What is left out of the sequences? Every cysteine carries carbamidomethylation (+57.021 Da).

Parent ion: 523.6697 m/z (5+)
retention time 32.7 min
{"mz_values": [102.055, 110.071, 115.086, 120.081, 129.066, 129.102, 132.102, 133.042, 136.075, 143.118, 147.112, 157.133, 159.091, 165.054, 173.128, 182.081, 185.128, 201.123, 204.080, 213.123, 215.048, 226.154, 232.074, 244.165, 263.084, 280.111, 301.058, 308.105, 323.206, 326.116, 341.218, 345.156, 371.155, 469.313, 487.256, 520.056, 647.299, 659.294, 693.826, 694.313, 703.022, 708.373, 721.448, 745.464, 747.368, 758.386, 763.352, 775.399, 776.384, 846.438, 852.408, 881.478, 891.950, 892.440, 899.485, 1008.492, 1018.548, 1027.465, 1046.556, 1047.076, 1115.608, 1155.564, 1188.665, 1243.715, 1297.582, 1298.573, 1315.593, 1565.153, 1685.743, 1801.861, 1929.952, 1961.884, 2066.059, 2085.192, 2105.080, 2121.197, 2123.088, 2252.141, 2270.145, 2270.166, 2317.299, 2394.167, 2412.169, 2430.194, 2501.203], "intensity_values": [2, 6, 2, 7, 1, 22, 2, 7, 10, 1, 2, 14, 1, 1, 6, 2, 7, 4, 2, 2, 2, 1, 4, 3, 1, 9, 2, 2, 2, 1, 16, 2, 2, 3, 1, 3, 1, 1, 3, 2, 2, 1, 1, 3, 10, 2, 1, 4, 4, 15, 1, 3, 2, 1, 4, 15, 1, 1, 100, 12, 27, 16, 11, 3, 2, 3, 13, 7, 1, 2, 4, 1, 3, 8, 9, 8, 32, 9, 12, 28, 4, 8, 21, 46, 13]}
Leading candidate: LACFGTQREGNHKPGTDYLKPPK - 99%
Modifications: only the fixed ones
Formula: C115H180N34O34S
Calculated monoisotopic mass: 2613.3122 Da
Error: -0.0 ppm
Taxon: Mus musculus
Measured neutral mass: 2613.312 Da
Order not fixed by the main ion series: T6-H12, G15-D17, Y18-L19
Fragment assignments: 147.112 -> y1 | 244.165 -> y2 | 341.218 -> y3 | 469.313 -> y4 | 745.464 -> y6 | 1018.548 -> y9 | 1115.608 -> y10 | 1243.715 -> y11 | 2066.059 -> y18 | 2123.088 -> y19 | 708.373 -> y19+++ | 2270.166 -> y20 | 2430.194 -> y21 | 2501.203 -> y22 | 185.128 -> b2 | 345.156 -> b3 | 129.102 -> y1-H2O | 226.154 -> y2-H2O | 323.206 -> y3-H2O | 2105.080 -> y19-H2O | 2252.141 -> y20-H2O | 2412.169 -> y21-H2O | 157.133 -> a2 | 204.080 -> internal AC-CO | 232.074 -> internal AC | 280.111 -> internal CF-CO | 308.105 -> internal CF | 371.155 -> internal PGTD | 647.299 -> internal PGTDYL | 102.055 -> E immonium | 110.071 -> H immonium | 120.081 -> F immonium | 133.042 -> C(cam) immonium | 136.075 -> Y immonium

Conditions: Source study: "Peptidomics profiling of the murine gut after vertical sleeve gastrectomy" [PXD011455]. Species: Mus musculus. Sample details: extract: 80% acetonitrile supernatant, HLB solid phase extraction, reduced and alkylated peptides. The peptides were analyzed without enzymatic digestion. Spectrometer: Q Exactive.